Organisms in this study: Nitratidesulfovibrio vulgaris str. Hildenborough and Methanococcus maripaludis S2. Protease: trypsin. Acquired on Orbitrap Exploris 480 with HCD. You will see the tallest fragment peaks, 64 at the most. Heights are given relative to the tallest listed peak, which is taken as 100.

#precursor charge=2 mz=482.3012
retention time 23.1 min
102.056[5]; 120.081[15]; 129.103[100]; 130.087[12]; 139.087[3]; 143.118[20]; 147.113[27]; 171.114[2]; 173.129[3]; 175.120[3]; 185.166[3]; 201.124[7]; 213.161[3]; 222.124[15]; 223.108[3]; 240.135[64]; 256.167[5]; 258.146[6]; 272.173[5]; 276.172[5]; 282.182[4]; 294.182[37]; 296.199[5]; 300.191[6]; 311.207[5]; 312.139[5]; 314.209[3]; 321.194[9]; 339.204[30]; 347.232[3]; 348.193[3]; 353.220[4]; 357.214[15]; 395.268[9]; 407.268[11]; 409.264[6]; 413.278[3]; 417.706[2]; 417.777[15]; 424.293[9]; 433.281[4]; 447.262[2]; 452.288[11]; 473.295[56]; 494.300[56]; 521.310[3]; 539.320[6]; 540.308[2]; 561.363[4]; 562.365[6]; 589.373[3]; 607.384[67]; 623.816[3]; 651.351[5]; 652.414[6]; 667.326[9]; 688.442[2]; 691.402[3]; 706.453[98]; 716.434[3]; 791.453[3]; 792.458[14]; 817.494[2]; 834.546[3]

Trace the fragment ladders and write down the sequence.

For precursor m/z 482.3012 and charge 2+: neutral mass 962.588 Da.

y ladder, starting at 19.018 for water plus a proton, read from the C-terminus:
y1 147.113: +128.095 = K
y2 294.182: +147.069 = F
y3 407.268: +113.086 = L/I
y4 494.300: +87.032 = S
y5 607.384: +113.084 = L/I
y6 706.453: +99.069 = V
y7 834.546: +128.093 = K
Last y ion to whole peptide (MH+): 129.05 = E

The b series is read from the N-terminus and starts from a proton (1.007):
b2 258.146: +257.139 = a mass that would fit E + K, or R + T
b3 357.214: +99.068 = V

EKVISLFK is the matched peptide, and its calculated mass is 962.580 Da. Caveat: nothing in these steps tells L from I.

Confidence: high, 99%
Ions assigned: {"y1": 147.113, "y2": 294.182, "y3": 407.268, "y4": 494.300, "y5": 607.384, "y6": 706.453, "y7": 834.546, "y7^2": 417.777, "b2": 258.146, "b3": 357.214, "y1-H2O": 129.103, "y1-NH3": 130.087, "y2-H2O": 276.172, "y5-H2O": 589.373, "y6-H2O": 688.442, "y7-NH3^2": 409.264, "b2-H2O": 240.135, "b3-H2O": 339.204, "b4-H2O": 452.288, "b5-H2O": 539.320, "b5-NH3": 540.308, "a1": 102.056, "prec-H2O^2": 473.295, "int IS-CO": 173.129, "int VI-CO": 185.166, "int IS": 201.124, "int VI": 213.161, "int VIS-H2O": 282.182, "int ISL-H2O": 296.199, "int VIS": 300.191, "int ISL": 314.209, "int SLF": 348.193, "int VISL": 413.278, "imm F": 120.081}